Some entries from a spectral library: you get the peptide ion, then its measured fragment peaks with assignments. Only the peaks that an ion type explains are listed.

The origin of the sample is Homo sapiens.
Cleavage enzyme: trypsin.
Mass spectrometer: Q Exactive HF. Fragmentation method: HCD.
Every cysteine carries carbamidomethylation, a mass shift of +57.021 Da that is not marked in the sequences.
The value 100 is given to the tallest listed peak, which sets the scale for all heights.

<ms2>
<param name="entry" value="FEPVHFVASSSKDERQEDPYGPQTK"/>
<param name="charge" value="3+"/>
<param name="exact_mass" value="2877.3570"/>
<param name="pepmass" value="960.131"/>
<mz_values>248.160 249.123 277.119 285.135 334.189 473.279 530.294 582.305 610.299 724.344 757.367 790.410 856.428 868.094 905.431 954.457 976.457 1011.968 1044.982 1061.505 1135.043 1203.579 1301.636 1431.688</mz_values>
<intensity_values>7 16 19 8 10 11 15 10 17 34 17 100 10 80 16 17 11 28 38 37 48 37 25 12</intensity_values>
<ann>"y2" "a2" "b2" "internal-HF" "internal-PVH" "y4" "y5" "a5" "b5" "y12++" "b6" "y7" "b7" "y23+++" "y8" "prec-NH3+++" "y17++" "y18++" "b18++" "y19++" "y20++" "y21++" "y23++" "b13"</ann>
</ms2>
Confidence: 0.99

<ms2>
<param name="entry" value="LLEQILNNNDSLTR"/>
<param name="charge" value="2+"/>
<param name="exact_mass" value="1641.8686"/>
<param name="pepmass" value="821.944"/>
<mz_values>175.119 199.181 227.176 371.192 484.280 705.356 819.395 933.438 1046.524 1159.612 1287.675 1416.716</mz_values>
<intensity_values>85 65 47 23 30 21 30 63 100 40 22 20</intensity_values>
<ann>"y1" "a2" "b2" "internal-LEQ" "b4" "y6" "y7" "y8" "y9" "y10" "y11" "y12"</ann>
</ms2>
Confidence: 0.99